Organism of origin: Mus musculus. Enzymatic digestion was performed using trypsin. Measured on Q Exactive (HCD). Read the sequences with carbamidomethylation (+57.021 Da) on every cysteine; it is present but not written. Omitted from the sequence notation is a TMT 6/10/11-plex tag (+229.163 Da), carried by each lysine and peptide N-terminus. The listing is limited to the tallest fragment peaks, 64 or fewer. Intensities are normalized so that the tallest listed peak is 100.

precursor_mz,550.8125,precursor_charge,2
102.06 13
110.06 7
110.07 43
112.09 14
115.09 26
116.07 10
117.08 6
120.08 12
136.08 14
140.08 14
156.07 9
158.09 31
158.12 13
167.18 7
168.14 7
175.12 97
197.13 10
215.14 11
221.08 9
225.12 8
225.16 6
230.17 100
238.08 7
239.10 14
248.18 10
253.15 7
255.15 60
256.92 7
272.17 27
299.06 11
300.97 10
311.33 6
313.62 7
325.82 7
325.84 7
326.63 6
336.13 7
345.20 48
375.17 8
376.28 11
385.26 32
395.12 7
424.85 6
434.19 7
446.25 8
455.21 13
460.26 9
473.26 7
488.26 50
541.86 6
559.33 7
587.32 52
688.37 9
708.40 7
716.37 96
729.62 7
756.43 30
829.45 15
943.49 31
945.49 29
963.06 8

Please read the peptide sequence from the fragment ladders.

Precursor (2+) at m/z 550.8125: neutral mass 1099.610 Da.

The y series goes from the C-terminus, and its starting value is water plus a proton (19.018):
y1 175.12: +156.10 = R
y2 272.17: +97.05 = P
y3 385.26: +113.09 = L/I
y? 756.43: +371.17 = an open gap
Subtract the last y ion from the whole peptide (MH+): 344.19 = D with the terminal +229.16

b ions read from the N-terminal end; the starting point is a proton (1.007):
b1 345.20: +344.19 = D with the terminal +229.16
b2 488.26: +143.06 = E(+14.02)
b3 587.32: +99.06 = V
b4 716.37: +129.05 = E
b5 829.45: +113.08 = L/I
Last b ion to MH+ minus water: 253.16 = a gap that could be P + R

Sequence matched: DE[+14.0157]VELPR (theoretical mass 1099.608 Da). The mass differences alone cannot distinguish L from I.

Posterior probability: 0.90
Ion assignments: y1 175.12, y2 272.17, y3 385.26, y6 756.43, b1 345.20, b2 488.26, b3 587.32, b4 716.37, b5 829.45, y1-17 158.09, y2-17 255.15, a2 460.26, a3 559.33, a4 688.37, imm. E 102.06, imm. R-17 112.09, intact tag 230.17